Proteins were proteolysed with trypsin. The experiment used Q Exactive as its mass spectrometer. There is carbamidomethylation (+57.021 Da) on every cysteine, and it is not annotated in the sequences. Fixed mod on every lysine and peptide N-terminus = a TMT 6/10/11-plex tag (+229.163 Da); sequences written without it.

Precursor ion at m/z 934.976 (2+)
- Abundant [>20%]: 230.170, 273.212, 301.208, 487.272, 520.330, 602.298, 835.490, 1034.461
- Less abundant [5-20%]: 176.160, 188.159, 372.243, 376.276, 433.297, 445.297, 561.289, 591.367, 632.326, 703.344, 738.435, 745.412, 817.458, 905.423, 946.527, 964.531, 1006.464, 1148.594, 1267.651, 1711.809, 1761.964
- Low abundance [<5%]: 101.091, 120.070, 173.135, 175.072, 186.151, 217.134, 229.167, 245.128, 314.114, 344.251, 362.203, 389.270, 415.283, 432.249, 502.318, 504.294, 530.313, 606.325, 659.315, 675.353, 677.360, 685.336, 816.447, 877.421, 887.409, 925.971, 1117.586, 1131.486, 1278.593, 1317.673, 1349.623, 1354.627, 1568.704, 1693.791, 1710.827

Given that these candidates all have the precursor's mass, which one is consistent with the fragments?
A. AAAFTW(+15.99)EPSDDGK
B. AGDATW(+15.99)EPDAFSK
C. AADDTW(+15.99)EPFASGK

C fits best.

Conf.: 90%
Fragment assignments:
* 376.276 = y1
* 433.297 = y2
* 520.330 = y3
* 591.367 = y4
* 738.435 = y5
* 835.490 = y6
* 964.531 = y7
* 1267.651 = y9
* 301.208 = b1
* 372.243 = b2
* 487.272 = b3
* 602.298 = b4
* 703.344 = b5
* 905.423 = b6
* 1034.461 = b7
* 1278.593 = b9
* 1349.623 = b10
* 502.318 = y3-18
* 946.527 = y7-18
* 1148.594 = y8-18
* 685.336 = b5-18
* 887.409 = b6-18
* 273.212 = a1
* 344.251 = a2
* 675.353 = a5
* 877.421 = a6
* 1006.464 = a7
* 925.971 = p-18^2
* 217.134 = internal-PF-28
* 245.128 = internal-PF
* 230.170 = cleaved tag